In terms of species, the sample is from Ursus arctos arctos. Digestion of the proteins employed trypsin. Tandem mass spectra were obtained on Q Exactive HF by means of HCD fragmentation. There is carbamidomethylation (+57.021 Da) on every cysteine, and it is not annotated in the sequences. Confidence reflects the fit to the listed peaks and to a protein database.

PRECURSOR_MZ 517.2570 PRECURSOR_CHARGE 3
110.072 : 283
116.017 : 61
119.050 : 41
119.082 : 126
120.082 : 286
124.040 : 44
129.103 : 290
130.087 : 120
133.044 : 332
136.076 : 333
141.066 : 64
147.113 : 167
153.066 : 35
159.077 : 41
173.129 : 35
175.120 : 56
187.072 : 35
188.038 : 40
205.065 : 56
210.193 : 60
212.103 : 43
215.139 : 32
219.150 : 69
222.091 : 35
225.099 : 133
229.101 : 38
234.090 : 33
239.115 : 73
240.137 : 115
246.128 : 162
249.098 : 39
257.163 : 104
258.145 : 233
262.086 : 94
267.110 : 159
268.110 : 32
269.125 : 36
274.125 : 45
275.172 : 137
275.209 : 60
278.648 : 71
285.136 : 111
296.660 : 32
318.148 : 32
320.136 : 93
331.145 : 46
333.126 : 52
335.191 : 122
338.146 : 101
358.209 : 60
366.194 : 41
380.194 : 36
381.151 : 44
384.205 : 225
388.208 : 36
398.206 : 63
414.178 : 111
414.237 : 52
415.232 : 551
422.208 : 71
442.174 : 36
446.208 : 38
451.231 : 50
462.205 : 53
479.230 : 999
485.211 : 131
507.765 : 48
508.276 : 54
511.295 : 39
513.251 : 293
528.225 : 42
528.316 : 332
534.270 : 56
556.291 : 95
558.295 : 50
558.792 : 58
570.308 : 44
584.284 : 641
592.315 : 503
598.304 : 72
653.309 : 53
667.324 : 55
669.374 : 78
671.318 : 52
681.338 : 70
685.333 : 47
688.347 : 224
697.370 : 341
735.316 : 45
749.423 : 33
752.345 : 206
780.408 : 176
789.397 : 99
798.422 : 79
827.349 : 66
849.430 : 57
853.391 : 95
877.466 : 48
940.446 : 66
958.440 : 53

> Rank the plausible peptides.
#1 VFHEAITCIGM(ox)QK - near certain, 99%

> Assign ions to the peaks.
147.113 -> y(1) +K, 275.172 -> y(2) +Q, 422.208 -> y(3) +M(ox), 479.230 -> y(4) +G, 592.315 -> y(5) +I, 296.660 -> y(5)++, 752.345 -> y(6) +C, 853.391 -> y(7) +T, 384.205 -> b(3) +VFH, 513.251 -> b(4) +E, 584.284 -> b(5) +A, 697.370 -> b(6) +I, 798.422 -> b(7) +T, 958.440 -> b(8) +C, 129.103 -> y(1)-H2O, 130.087 -> y(1)-NH3, 257.163 -> y(2)-H2O, 258.145 -> y(2)-NH3, 358.209 -> y(3)-CH4SO, 415.232 -> y(4)-CH4SO, 462.205 -> y(4)-NH3, 528.316 -> y(5)-CH4SO, 688.347 -> y(6)-CH4SO, 735.316 -> y(6)-NH3, 789.397 -> y(7)-CH4SO, 366.194 -> b(3)-H2O, 780.408 -> b(7)-H2O, 940.446 -> b(8)-H2O, 219.150 -> a(2), 556.291 -> a(5), 669.374 -> a(6), 205.065 -> int GM(ox), 215.139 -> int IT, 234.090 -> int TC-CO, 239.115 -> int HE-CO, 246.128 -> int CI-CO, 249.098 -> int HE-H2O, 262.086 -> int TC, 267.110 -> int HE, 274.125 -> int CI, 285.136 -> int FH, 318.148 -> int IGM(ox), 320.136 -> int HEA-H2O, 331.145 -> int CIG, 333.126 -> int GM(ox)Q, 338.146 -> int HEA, 414.178 -> int FHE, 446.208 -> int AITC, 451.231 -> int HEAI, 110.072 -> immonium H, 120.082 -> immonium F, 133.044 -> immonium C(cam)

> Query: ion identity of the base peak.
Peak at m/z 479.230, assigned y(4): the last 4 residues (GMQK), charge 1+.